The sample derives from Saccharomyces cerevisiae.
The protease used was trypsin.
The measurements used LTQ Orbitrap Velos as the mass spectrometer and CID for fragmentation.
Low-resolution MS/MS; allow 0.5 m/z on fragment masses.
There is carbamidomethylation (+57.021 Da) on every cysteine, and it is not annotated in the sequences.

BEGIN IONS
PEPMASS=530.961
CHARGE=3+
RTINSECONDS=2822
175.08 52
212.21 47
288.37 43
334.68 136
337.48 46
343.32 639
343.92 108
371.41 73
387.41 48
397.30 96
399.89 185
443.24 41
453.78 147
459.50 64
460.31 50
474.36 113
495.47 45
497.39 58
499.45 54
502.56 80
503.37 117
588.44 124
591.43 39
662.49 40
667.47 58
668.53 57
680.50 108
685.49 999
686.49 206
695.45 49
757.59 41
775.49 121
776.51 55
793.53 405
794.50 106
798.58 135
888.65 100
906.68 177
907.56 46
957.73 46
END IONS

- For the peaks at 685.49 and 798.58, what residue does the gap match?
  Between the peaks lies a gap of 113.09, matching leucine or isoleucine (L/I), for which the residue mass is 113.08.

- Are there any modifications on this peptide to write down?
  No modification to report.

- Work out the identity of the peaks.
  y2 +IR at 288.37, y3 +V at 387.41, y4 +S at 474.36, y5 +N at 588.44, y6 +P at 685.49, y6++ at 343.32, y7 +L at 798.58, y7++ at 399.89, b6 at 680.50, b7 +L at 793.53, b7++ at 397.30, b8 +L at 906.68, b8++ at 453.78, b9++ +P at 502.56, y6-H2O at 667.47, b7-H2O at 775.49, y6 isotope at 686.49, b7-H2O isotope at 776.51, b7 isotope at 794.50, b8 isotope at 907.56

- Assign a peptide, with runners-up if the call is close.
  1. AMSVQYLLPNSVIR	almost certain

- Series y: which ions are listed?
  y2, y3, y4, y5, y6 and y7.

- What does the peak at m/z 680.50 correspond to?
  At m/z 680.50: b6, corresponding to the first 6 residues (AMSVQY), charge 1+.